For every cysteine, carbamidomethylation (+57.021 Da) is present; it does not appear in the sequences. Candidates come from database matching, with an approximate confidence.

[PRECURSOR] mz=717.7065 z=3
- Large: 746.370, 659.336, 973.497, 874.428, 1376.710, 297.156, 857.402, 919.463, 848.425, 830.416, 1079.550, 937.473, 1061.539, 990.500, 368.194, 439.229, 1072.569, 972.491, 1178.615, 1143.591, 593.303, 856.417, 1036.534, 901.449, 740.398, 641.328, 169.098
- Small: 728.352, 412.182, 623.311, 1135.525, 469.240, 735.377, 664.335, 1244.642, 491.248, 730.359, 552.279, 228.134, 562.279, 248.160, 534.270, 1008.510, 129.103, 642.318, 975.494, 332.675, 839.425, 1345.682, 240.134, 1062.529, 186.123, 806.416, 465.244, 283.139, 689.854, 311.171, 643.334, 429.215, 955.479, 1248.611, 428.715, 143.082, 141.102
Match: AAPAQPAQATTAVVQSPANETK (high)
Modified residues: none
Calculated monoisotopic mass: 2150.0968 Da
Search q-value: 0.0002
From protein: Sialomucin core protein 24-like (LOC113505850, A0A7E5WW28)
Position in protein: 43-64
Species: Trichoplusia ni
Residues whose order the peaks leave open: P6-Q8, N19-E20, T21-K22
Fragment ions: 248.160 y2, 491.248 y4, 562.279 y5, 659.336 y6, 746.370 y7, 874.428 y8, 973.497 y9, 1072.569 y10, 1143.591 y11, 1244.642 y12, 1345.682 y13, 143.082 b2, 240.134 b3, 311.171 b4, 439.229 b5, 735.377 b8, 806.416 b9, 1008.510 b11, 1079.550 b12, 1178.615 b13, 129.103 y1-H2O, 641.328 y6-H2O, 642.318 y6-NH3, 728.352 y7-H2O, 856.417 y8-H2O, 857.402 y8-NH3, 428.715 y8-H2O^2+, 955.479 y9-H2O, 848.425 y17-NH3^2+, 990.500 b11-H2O, 1061.539 b12-H2O, 1062.529 b12-NH3, 141.102 AP-CO internal, 169.098 AP internal, 228.134 VQ internal, 283.139 PAN internal, 297.156 PAQ internal, 368.194 APAQ internal, 412.182 PANE internal, 465.244 PAQPA internal, 469.240 PAQAT internal, 593.303 PAQPAQ internal, 429.215 y8-H2O^2+ 13C

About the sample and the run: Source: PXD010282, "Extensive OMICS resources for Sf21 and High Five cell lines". Species in the dataset: Spodoptera frugiperda and Trichoplusia ni. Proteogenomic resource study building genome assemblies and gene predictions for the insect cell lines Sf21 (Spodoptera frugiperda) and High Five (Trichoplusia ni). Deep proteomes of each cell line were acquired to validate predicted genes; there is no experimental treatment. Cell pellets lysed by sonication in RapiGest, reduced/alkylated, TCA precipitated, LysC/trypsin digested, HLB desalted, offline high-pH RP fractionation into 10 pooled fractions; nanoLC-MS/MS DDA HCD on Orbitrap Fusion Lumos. Sample details: strain: High Five; material: cells; extract: tryptic peptides, high pH reversed-phase prefractionated; method: MaxQuant Andromeda peak list, HCD FTMS. The proteins had been digested by trypsin. Peaks come from MaxQuant's processed lists, in which most multiply charged fragments are given as 1+.